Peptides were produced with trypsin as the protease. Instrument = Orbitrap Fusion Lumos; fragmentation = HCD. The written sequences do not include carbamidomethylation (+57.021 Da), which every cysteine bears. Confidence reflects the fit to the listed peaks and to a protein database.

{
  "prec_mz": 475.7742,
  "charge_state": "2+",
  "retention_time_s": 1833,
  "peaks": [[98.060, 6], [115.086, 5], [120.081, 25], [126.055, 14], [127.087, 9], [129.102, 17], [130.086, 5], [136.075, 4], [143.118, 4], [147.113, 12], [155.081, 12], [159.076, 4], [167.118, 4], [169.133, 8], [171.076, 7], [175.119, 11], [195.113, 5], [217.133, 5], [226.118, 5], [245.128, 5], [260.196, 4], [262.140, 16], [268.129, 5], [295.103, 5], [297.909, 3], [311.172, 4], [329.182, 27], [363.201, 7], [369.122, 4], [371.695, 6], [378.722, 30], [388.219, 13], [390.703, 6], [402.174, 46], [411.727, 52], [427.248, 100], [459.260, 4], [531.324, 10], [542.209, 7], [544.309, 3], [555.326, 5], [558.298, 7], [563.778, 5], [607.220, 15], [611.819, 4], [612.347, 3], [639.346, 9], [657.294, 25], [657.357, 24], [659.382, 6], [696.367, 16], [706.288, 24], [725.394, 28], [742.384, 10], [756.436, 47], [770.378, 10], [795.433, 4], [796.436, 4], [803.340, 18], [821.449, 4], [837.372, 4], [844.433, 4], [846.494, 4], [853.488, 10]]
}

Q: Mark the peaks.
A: {"y8²⁺": 427.248, "y7": 756.436, "y7²⁺": 378.722, "y1": 175.119, "y8": 853.488, "y5": 531.324, "y6": 659.382, "b2": 195.113, "a2": 167.118}

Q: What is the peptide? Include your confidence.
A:
* PPPQAALTR - 99%

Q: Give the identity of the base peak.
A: It is y8²⁺ at m/z 427.248: the last 8 residues (PPQAALTR), charge 2+.

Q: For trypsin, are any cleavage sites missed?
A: No.

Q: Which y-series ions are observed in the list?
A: y1, y5, y6, y7 and y8.